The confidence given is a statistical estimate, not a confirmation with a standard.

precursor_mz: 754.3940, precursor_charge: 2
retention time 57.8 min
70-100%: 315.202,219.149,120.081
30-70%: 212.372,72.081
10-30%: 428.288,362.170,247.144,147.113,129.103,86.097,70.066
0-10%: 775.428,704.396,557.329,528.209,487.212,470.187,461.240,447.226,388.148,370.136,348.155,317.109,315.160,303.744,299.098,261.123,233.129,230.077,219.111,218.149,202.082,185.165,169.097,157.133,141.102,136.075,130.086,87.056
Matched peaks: 120.081 F immonium | 219.149 a2 | 315.202 y3 | 72.081 V immonium | 247.144 b2 | 86.097 L/I immonium | 147.113 y1 | 428.288 y4 | 70.066 P immonium | 362.170 b3 | 129.103 y1-H2O | 218.149 y2 | 704.396 y6 | 230.077 internal DN | 348.155 internal AFE | 299.098 internal DNS-H2O | 317.109 internal DNS | 775.428 y7 | 169.097 internal PA | 202.082 internal NS | 447.226 internal VAFE | 219.111 internal AF | 388.148 internal DNSA | 557.329 y5 | 87.056 N immonium | 461.240 internal AFEI | 130.086 y1-NH3 | 141.102 internal PA-CO
Best hit: FVDNSAVAFEIPAK
Confidence: 99%
Other candidates: n/a
Formula: C70H106N16O21 | Theoretical neutral mass: 1506.7718 Da | Precursor mass error: +1.1 ppm | Protein match: D-alanine--D-alanine ligase (ddl, A0A3F3HAI6) | Protein positions: 262-275 | Taxon: Fructobacillus tropaeoli | Neutral mass: 1506.773 Da

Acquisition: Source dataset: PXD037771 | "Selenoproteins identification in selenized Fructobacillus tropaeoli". Source organism: Fructobacillus tropaeoli. Sample conditions: strain: CRL 2034; material: cell-free extract; medium: MRSf; time: 24 h growth; extract: size-exclusion chromatography selenium peak fraction, trypsin digest. Proteolysis was carried out with trypsin. Measured on Q Exactive HF (HCD).